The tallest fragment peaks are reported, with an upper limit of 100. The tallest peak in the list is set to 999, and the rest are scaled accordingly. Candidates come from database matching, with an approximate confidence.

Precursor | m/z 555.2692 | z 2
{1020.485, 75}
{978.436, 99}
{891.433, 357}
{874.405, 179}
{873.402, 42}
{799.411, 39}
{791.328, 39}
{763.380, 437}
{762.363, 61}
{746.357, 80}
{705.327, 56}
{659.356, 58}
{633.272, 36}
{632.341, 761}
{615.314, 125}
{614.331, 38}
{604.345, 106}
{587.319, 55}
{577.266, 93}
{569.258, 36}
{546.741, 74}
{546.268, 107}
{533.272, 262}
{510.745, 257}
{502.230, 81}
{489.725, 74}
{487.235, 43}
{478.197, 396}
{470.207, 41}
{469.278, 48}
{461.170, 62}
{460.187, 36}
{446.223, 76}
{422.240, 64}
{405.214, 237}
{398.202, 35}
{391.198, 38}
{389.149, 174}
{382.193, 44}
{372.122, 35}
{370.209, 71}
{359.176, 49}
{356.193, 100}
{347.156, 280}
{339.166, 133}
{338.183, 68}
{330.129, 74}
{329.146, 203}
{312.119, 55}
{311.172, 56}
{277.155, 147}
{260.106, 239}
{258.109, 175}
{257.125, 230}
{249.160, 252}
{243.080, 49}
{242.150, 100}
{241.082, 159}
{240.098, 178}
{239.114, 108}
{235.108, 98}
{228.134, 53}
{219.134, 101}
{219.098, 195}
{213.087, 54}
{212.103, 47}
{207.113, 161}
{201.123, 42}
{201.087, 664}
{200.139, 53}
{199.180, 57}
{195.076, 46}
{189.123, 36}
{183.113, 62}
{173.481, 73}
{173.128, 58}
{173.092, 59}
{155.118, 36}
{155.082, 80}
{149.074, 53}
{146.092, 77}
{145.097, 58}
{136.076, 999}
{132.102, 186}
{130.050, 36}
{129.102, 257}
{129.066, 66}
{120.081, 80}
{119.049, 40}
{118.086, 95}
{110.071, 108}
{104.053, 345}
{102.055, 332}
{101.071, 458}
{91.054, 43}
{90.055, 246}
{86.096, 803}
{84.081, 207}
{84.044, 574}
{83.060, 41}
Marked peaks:
m/z 90.055: y(1) +A
m/z 219.098: y(2) +E
m/z 347.156: y(3) +Q
m/z 478.197: y(4) +M
m/z 577.266: y(5) +V
m/z 705.327: y(6) +Q
m/z 277.155: b(2) +YL
m/z 405.214: b(3) +Q
m/z 533.272: b(4) +Q
m/z 632.341: b(5) +V
m/z 763.380: b(6) +M
m/z 891.433: b(7) +Q
m/z 1020.485: b(8) +E
m/z 201.087: y(2)-H2O
m/z 329.146: y(3)-H2O
m/z 330.129: y(3)-NH3
m/z 460.187: y(4)-H2O
m/z 461.170: y(4)-NH3
m/z 614.331: b(5)-H2O
m/z 615.314: b(5)-NH3
m/z 746.357: b(6)-NH3
m/z 874.405: b(7)-NH3
m/z 249.160: a(2)
m/z 604.345: a(5)
m/z 546.268: prec-H2O++
m/z 200.139: int QV-CO
m/z 228.134: int QV
m/z 240.098: int QE-H2O
m/z 242.150: int LQ
m/z 257.125: int QQ
m/z 258.109: int QE
m/z 260.106: int MQ
m/z 356.193: int QQV
m/z 359.176: int QVM
m/z 370.209: int LQQ
m/z 389.149: int MQE
m/z 469.278: int LQQV
m/z 487.235: int QQVM
m/z 84.044: E-H2O immonium
m/z 86.096: L/I immonium
m/z 101.071: Q immonium
m/z 102.055: E immonium
m/z 104.053: M immonium
m/z 136.076: Y immonium
Top candidate: YLQQVMQEA
Reliability: 0.99
Mods: none
Theoretical neutral mass: 1108.5223 Da
Mass error: +1.4 ppm
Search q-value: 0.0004
Protein: Schlafen family member 5 (SLFN5, Q08AF3)
Organism: Homo sapiens
Residues whose order the peaks leave open: Y1-L2

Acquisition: The analysed material came from Homo sapiens. Conditions of this sample: run type: fraction series; strain: SK-N-MC expressing HLA-A*02:01; material: cells; health: Ewing sarcoma; treatment: interferon gamma; dose: 100 IU/mL; time: 24 h; extract: HLA class I peptides (bb7.2 immunoprecipitation); fraction: 7. Digestion: none; peptides measured without protease treatment. The spectra come from Orbitrap Fusion, and fragmentation was by HCD.